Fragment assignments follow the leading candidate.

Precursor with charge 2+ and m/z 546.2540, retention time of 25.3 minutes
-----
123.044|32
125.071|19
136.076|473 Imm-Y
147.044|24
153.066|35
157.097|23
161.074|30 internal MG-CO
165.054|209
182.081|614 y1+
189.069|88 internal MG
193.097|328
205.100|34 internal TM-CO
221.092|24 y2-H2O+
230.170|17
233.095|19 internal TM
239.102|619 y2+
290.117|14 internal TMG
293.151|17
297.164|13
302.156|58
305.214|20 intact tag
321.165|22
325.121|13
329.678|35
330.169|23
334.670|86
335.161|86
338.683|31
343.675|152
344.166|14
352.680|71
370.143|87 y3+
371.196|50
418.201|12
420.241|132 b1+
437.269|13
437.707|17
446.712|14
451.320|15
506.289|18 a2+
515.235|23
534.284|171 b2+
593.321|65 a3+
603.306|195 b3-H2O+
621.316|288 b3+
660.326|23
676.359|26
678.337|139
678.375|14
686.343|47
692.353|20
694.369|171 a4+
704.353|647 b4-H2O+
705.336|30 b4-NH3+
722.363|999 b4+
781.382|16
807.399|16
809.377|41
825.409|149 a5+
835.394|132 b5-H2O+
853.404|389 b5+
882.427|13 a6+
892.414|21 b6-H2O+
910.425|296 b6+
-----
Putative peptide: [TMTpro]-DNSTMGY [99%]
Mods: a TMTpro tag on the N-terminus; Monoisotopic mass: 1090.4926 Da; Precursor mass error: +0.8 ppm; Matched intensity: 76%; Neutral mass: 1090.493 Da; Order taken from the database: none

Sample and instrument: Sample from Mus musculus. Sample details: extract: streptavidin-enriched biotinylated proteins; fraction: fraction 2. Proteolysis: trypsin. Frag. method: HCD.